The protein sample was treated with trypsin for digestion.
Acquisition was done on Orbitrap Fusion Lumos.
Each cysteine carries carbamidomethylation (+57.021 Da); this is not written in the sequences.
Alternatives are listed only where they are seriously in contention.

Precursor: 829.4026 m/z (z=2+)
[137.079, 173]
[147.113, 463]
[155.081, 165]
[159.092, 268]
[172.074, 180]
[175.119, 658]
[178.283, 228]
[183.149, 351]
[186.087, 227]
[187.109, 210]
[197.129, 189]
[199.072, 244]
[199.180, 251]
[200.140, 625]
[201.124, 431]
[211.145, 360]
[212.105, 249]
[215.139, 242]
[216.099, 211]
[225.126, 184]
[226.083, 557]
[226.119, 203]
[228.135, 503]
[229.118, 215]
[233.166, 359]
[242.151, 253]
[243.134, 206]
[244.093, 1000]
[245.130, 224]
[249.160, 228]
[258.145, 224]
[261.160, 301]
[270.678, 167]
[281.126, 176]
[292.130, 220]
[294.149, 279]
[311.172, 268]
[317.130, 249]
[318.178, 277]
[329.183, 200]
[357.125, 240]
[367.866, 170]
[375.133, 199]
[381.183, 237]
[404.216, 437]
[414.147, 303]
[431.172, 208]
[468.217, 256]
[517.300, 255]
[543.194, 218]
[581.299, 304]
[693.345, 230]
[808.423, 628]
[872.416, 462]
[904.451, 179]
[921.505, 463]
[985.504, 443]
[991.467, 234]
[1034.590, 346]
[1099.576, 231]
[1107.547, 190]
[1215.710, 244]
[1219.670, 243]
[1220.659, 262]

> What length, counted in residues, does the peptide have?
14 residues in total.

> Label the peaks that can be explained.
147.11 (y1 +K), 294.15 (y2 +M[Oxidation]), 381.18 (y3 +S), 468.22 (y4 +S), 581.30 (y5 +L), 872.42 (y7 +YQ), 985.50 (y8 +L), 244.09 (b2 +EN), 375.13 (b3 +M), 404.22 (y4-CH4SO), 517.30 (y5-CH4SO), 808.42 (y7-CH4SO), 921.51 (y8-CH4SO), 1034.59 (y9-CH4SO), 1219.67 (y11-CH4SO), 226.08 (b2-H2O), 357.13 (b3-H2O), 414.15 (b4-H2O), 543.19 (b5-NH3), 216.10 (a2), 311.17 (QLS-H2O internal), 317.13 (MGQ internal), 329.18 (QLS internal), 431.17 (NMGQ internal)

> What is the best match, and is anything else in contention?
ENMGQILYQLSSM[Oxidation]K [firm]

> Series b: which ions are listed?
b2 and b3.

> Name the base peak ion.
The peak at m/z 244.093 is the ion b2, which here means the first 2 residues (EN), charge 1+.

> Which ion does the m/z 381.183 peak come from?
Identity of m/z 381.183: y3 - the last 3 residues (SMK), charge 1+.

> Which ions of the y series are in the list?
y1, y2, y3, y4, y5, y7 and y8.